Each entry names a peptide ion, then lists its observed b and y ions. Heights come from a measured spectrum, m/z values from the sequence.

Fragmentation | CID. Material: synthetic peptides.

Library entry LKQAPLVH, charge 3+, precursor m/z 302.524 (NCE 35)
121.597 / 1 "b2 2+"
128.076 / 1 "y2 2+"
156.077 / 11 "y1"
184.618 / 2 "y3 2+"
185.626 / 1 "b3 2+"
221.145 / 30 "b4 2+"
233.145 / 100 "y4 2+"
242.186 / 4 "b2"
255.145 / 26 "y2"
268.663 / 4 "y5 2+"
269.671 / 15 "b5 2+"
326.213 / 8 "b6 2+"
332.692 / 7 "y6 2+"
368.229 / 32 "y3"
370.245 / 6 "b3"
375.747 / 1 "b7 2+"
396.740 / 30 "y7 2+"
441.282 / 23 "b4"
465.282 / 67 "y4"
536.319 / 1 "y5"
538.335 / 1 "b5"
651.419 / 1 "b6"

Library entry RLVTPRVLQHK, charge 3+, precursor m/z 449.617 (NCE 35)
147.113 / 4 "y1"
185.134 / 1 "b3 2+"
235.658 / 1 "b4 2+"
263.161 / 1 "y4 2+"
270.192 / 1 "b2"
284.172 / 1 "y2"
284.184 / 1 "b5 2+"
312.695 / 1 "y5 2+"
362.235 / 5 "b6 2+"
369.261 / 1 "b3"
390.746 / 1 "y6 2+"
411.769 / 1 "b7 2+"
412.230 / 1 "y3"
439.272 / 1 "y7 2+"
468.311 / 3 "b8 2+"
470.309 / 2 "b4"
525.314 / 1 "y4"
532.340 / 47 "b9 2+"
539.330 / 1 "y9 2+"
567.361 / 1 "b5"
595.872 / 1 "y10 2+"
600.870 / 100 "b10 2+"
624.383 / 1 "y5"
780.484 / 1 "y6"
822.531 / 1 "b7"
877.537 / 1 "y7"
935.615 / 1 "b8"
978.584 / 1 "y8"
1063.673 / 1 "b9"
1077.653 / 1 "y9"
1200.732 / 1 "b10"

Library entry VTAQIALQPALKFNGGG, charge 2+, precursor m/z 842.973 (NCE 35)
272.160 / 1 "b3"
304.125 / 1 "y4"
382.208 / 1 "y8 2+"
400.219 / 2 "b4"
451.194 / 4 "y5"
513.303 / 6 "b5"
551.306 / 1 "y11 2+"
579.289 / 24 "y6"
584.340 / 10 "b6"
643.367 / 1 "y13 2+"
691.414 / 5 "b13 2+"
692.373 / 7 "y7"
697.424 / 21 "b7"
707.396 / 4 "y14 2+"
742.915 / 6 "y15 2+"
748.435 / 18 "b14 2+"
763.410 / 4 "y8"
776.946 / 11 "b15 2+"
793.438 / 2 "y16 2+"
805.457 / 19 "b16 2+"
825.483 / 62 "b8"
860.462 / 100 "y9"
922.536 / 2 "b9"
988.521 / 16 "y10"
993.573 / 5 "b10"
1101.605 / 17 "y11"
1106.657 / 22 "b11"
1172.642 / 19 "y12"
1234.752 / 9 "b12"
1285.726 / 3 "y13"
1381.820 / 7 "b13"
1413.785 / 1 "y14"
1484.822 / 1 "y15"
1495.863 / 1 "b14"

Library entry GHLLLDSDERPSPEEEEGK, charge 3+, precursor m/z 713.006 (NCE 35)
204.134 / 1 "y2"
231.613 / 1 "y4 2+"
296.135 / 1 "y5 2+"
308.172 / 25 "b3"
325.187 / 1 "b6 2+"
333.177 / 2 "y3"
360.656 / 1 "y6 2+"
409.182 / 1 "y7 2+"
421.256 / 9 "b4"
426.217 / 1 "b8 2+"
452.698 / 1 "y8 2+"
462.219 / 3 "y4"
490.738 / 1 "b9 2+"
501.225 / 2 "y9 2+"
534.340 / 10 "b5"
568.788 / 6 "b10 2+"
579.275 / 5 "y10 2+"
591.262 / 4 "y5"
617.315 / 1 "b11 2+"
643.797 / 72 "y11 2+"
649.367 / 14 "b6"
701.310 / 87 "y12 2+"
736.399 / 2 "b7"
744.826 / 31 "y13 2+"
773.878 / 2 "b14 2+"
802.340 / 30 "y14 2+"
817.357 / 3 "y7"
838.400 / 2 "b15 2+"
851.426 / 23 "b8"
858.882 / 54 "y15 2+"
902.921 / 2 "b16 2+"
904.389 / 1 "y8"
915.424 / 85 "y16 2+"
967.442 / 10 "b17 2+"
971.966 / 100 "y17 2+"
980.468 / 2 "b9"
995.953 / 2 "b18 2+"
1001.442 / 6 "y9"
1040.495 / 1 "y18 2+"
1136.569 / 1 "b10"
1157.543 / 1 "y10"
1233.622 / 1 "b11"
1286.586 / 2 "y11"
1320.654 / 1 "b12"
1401.613 / 1 "y12"
1488.645 / 1 "y13"
1603.672 / 1 "y14"

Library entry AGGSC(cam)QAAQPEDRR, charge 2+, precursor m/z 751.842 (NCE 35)
273.119 / 1 "b4"
331.220 / 100 "y2"
433.150 / 1 "b5"
436.223 / 1 "y7 2+"
446.247 / 15 "y3"
471.741 / 5 "y8 2+"
535.771 / 3 "y9 2+"
561.209 / 10 "b6"
575.290 / 1 "y4"
615.786 / 11 "y10 2+"
632.246 / 14 "b7"
659.302 / 6 "y11 2+"
672.342 / 19 "y5"
687.813 / 18 "y12 2+"
703.283 / 26 "b8"
716.323 / 6 "y13 2+"
800.401 / 5 "y6"
831.341 / 55 "b9"
871.438 / 3 "y7"
928.394 / 1 "b10"
942.475 / 3 "y8"
1057.437 / 8 "b11"
1172.464 / 52 "b12"
1230.564 / 1 "y10"
1328.565 / 13 "b13"

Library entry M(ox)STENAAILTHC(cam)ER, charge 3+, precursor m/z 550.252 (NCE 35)
175.119 / 1 "y1"
235.075 / 13 "b2"
301.129 / 3 "y4 2+"
304.162 / 2 "y2"
336.122 / 1 "b3"
351.653 / 8 "y5 2+"
408.195 / 21 "y6 2+"
464.192 / 5 "y3"
464.737 / 23 "y7 2+"
465.165 / 23 "b4"
500.256 / 28 "y8 2+"
535.774 / 16 "y9 2+"
592.796 / 22 "y10 2+"
601.251 / 14 "y4"
650.245 / 2 "b6"
657.317 / 49 "y11 2+"
673.297 / 1 "b12 2+"
702.299 / 20 "y5"
707.841 / 100 "y12 2+"
721.282 / 3 "b7"
751.357 / 41 "y13 2+"
815.383 / 8 "y6"
834.366 / 4 "b8"
928.467 / 3 "y7"
947.450 / 1 "b9"
999.504 / 1 "y8"
1048.498 / 1 "b10"
1313.627 / 1 "y11"

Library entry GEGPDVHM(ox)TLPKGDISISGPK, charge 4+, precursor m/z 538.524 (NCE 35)
187.071 / 100 "b2"
194.613 / 1 "y4 2+"
244.093 / 13 "b3"
244.166 / 13 "y2"
251.155 / 2 "y5 2+"
294.671 / 4 "y6 2+"
301.187 / 5 "y3"
341.146 / 3 "b4"
351.213 / 4 "y7 2+"
388.219 / 21 "y4"
404.571 / 1 "y12 3+"
420.171 / 27 "b8 2+"
426.876 / 3 "b12 3+"
437.237 / 3 "y9 2+"
438.254 / 59 "y13 3+"
445.884 / 3 "b13 3+"
456.173 / 28 "b5"
470.695 / 4 "b9 2+"
484.226 / 3 "b14 3+"
487.266 / 22 "y14 3+"
501.285 / 23 "y10 2+"
501.303 / 23 "y5"
527.237 / 21 "b10 2+"
532.952 / 28 "y15 3+"
549.811 / 41 "y11 2+"
550.931 / 4 "b16 3+"
555.241 / 5 "b6"
575.763 / 3 "b11 2+"
588.335 / 19 "y6"
588.626 / 19 "b17 3+"
606.353 / 4 "y12 2+"
617.637 / 6 "b18 3+"
636.644 / 80 "b19 3+"
636.668 / 80 "y18 3+"
639.811 / 2 "b12 2+"
668.322 / 2 "b13 2+"
668.995 / 3 "b20 3+"
698.689 / 4 "y20 3+"
701.419 / 15 "y7"
725.835 / 1 "b14 2+"
730.395 / 24 "y14 2+"
782.377 / 7 "b15 2+"
798.924 / 9 "y15 2+"
825.893 / 5 "b16 2+"
848.459 / 3 "y16 2+"
873.468 / 9 "y9"
882.435 / 1 "b17 2+"
905.972 / 2 "y17 2+"
983.009 / 1 "y19 2+"

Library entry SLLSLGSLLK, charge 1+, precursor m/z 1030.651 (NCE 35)
314.207 / 7 "b3"
373.281 / 9 "y3"
401.239 / 4 "b4"
460.313 / 30 "y4"
514.324 / 6 "b5"
517.334 / 73 "y5"
571.345 / 22 "b6"
630.419 / 48 "y6"
658.377 / 16 "b7"
717.451 / 100 "y7"
771.461 / 33 "b8"
830.535 / 51 "y8"
884.545 / 30 "b9"
943.619 / 7 "y9"

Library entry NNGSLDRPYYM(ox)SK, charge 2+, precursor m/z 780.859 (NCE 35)
229.093 / 3 "b2"
234.145 / 4 "y2"
286.115 / 3 "b3"
373.147 / 10 "b4"
379.183 / 1 "b7 2+"
381.180 / 14 "y3"
486.231 / 5 "b5"
509.241 / 2 "b9 2+"
538.247 / 7 "y8 2+"
544.244 / 18 "y4"
590.773 / 7 "b10 2+"
594.790 / 2 "y9 2+"
601.258 / 51 "b6"
638.306 / 10 "y10 2+"
666.816 / 41 "y11 2+"
707.307 / 31 "y5"
723.838 / 14 "y12 2+"
757.359 / 62 "b7"
804.360 / 34 "y6"
854.411 / 3 "b8"
960.461 / 100 "y7"
1017.475 / 23 "b9"
1075.488 / 8 "y8"
1180.538 / 43 "b10"
1188.572 / 7 "y9"
1275.604 / 5 "y10"
1327.574 / 27 "b11"
1332.625 / 9 "y11"
1414.606 / 11 "b12"

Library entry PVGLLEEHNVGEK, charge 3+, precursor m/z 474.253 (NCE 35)
147.113 / 1 "y1"
197.128 / 9 "b2"
254.150 / 1 "b3"
276.155 / 1 "y2"
333.177 / 4 "y3"
342.177 / 7 "y6 2+"
367.234 / 2 "b4"
406.698 / 10 "y7 2+"
432.245 / 2 "y4"
438.235 / 4 "b8 2+"
480.318 / 1 "b5"
495.256 / 4 "b9 2+"
527.762 / 15 "y9 2+"
544.790 / 14 "b10 2+"
546.288 / 7 "y5"
573.301 / 2 "b11 2+"
584.304 / 3 "y10 2+"
609.361 / 7 "b6"
612.815 / 100 "y11 2+"
637.822 / 6 "b12 2+"
662.349 / 38 "y12 2+"
683.347 / 4 "y6"
738.403 / 2 "b7"
812.390 / 2 "y7"
875.462 / 1 "b8"
941.432 / 2 "y8"
1054.516 / 1 "y9"
1088.573 / 1 "b10"
1145.595 / 1 "b11"

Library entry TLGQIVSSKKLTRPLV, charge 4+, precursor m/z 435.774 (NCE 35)
215.139 / 4 "b2"
231.170 / 1 "y2"
272.160 / 1 "b3"
276.188 / 1 "y7 3+"
318.887 / 1 "y8 3+"
328.223 / 1 "y3"
347.897 / 1 "y9 3+"
348.213 / 1 "b10 3+"
349.732 / 1 "y6 2+"
376.908 / 1 "y10 3+"
385.908 / 1 "b11 3+"
400.219 / 1 "b4"
409.931 / 1 "y11 3+"
419.591 / 1 "b12 3+"
447.626 / 1 "y12 3+"
471.624 / 1 "b13 3+"
484.324 / 2 "y4"
490.312 / 1 "y13 3+"
503.975 / 6 "b14 3+"
509.319 / 100 "y14 3+"
513.303 / 2 "b5"
521.343 / 1 "y9 2+"
521.816 / 1 "b10 2+"
541.670 / 1 "b15 3+"
547.014 / 10 "y15 3+"
564.859 / 7 "y10 2+"
578.358 / 1 "b11 2+"
585.372 / 1 "y5"
612.372 / 1 "b6"
614.393 / 5 "y11 2+"
628.882 / 1 "b12 2+"
670.935 / 5 "y12 2+"
698.456 / 1 "y6"
699.404 / 1 "b7"
706.933 / 1 "b13 2+"
734.964 / 1 "y13 2+"
755.459 / 1 "b14 2+"
763.475 / 1 "y14 2+"
786.436 / 1 "b8"
826.551 / 1 "y7"
914.531 / 1 "b9"

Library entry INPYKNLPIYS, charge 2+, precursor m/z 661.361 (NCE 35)
228.134 / 7 "b2"
269.113 / 7 "y2"
308.676 / 1 "b5 2+"
325.187 / 1 "b3"
365.698 / 1 "b6 2+"
382.197 / 1 "y3"
417.740 / 1 "y7 2+"
470.766 / 2 "b8 2+"
479.250 / 17 "y4"
488.250 / 2 "b4"
499.271 / 1 "y8 2+"
527.308 / 5 "b9 2+"
547.798 / 100 "y9 2+"
592.334 / 1 "y5"
604.819 / 6 "y10 2+"
608.840 / 38 "b10 2+"
616.345 / 4 "b5"
706.377 / 1 "y6"
730.388 / 2 "b6"
834.472 / 2 "y7"
843.472 / 21 "b7"
940.525 / 1 "b8"
997.535 / 1 "y8"
1053.609 / 20 "b9"
1094.588 / 37 "y9"
1208.631 / 1 "y10"
1216.672 / 1 "b10"

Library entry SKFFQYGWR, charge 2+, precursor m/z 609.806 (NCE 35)
175.119 / 1 "y1"
216.134 / 17 "b2"
255.639 / 1 "b4 2+"
291.145 / 1 "y4 2+"
361.198 / 3 "y2"
363.203 / 15 "b3"
401.200 / 1 "b6 2+"
418.220 / 14 "y3"
428.709 / 1 "y6 2+"
502.243 / 1 "y7 2+"
510.271 / 9 "b4"
522.751 / 1 "b8 2+"
566.290 / 9 "y8 2+"
581.283 / 24 "y4"
638.330 / 4 "b5"
709.342 / 25 "y5"
801.393 / 6 "b6"
856.410 / 62 "y6"
858.414 / 3 "b7"
1003.478 / 100 "y7"
1044.494 / 4 "b8"

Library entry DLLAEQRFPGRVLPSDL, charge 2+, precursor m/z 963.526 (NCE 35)
334.161 / 1 "y3"
342.202 / 1 "b3"
413.239 / 1 "b4"
431.214 / 2 "y4"
477.274 / 1 "y9 2+"
487.259 / 1 "b8 2+"
535.785 / 1 "b9 2+"
542.282 / 1 "b5"
544.298 / 2 "y5"
564.296 / 1 "b10 2+"
670.341 / 2 "b6"
692.888 / 12 "y12 2+"
748.423 / 3 "b13 2+"
757.410 / 2 "y13 2+"
792.928 / 3 "y14 2+"
799.467 / 2 "y7"
826.442 / 4 "b7"
840.465 / 18 "b15 2+"
849.470 / 31 "y15 2+"
856.489 / 3 "y8"
897.979 / 100 "b16 2+"
906.012 / 49 "y16 2+"
973.510 / 1 "b8"
1070.563 / 1 "b9"
1100.610 / 4 "y10"
1127.584 / 1 "b10"
1256.711 / 1 "y11"
1283.686 / 1 "b11"
1382.754 / 1 "b12"
1495.838 / 1 "b13"
1513.812 / 1 "y13"
1584.849 / 1 "y14"
1592.891 / 1 "b14"
1697.933 / 1 "y15"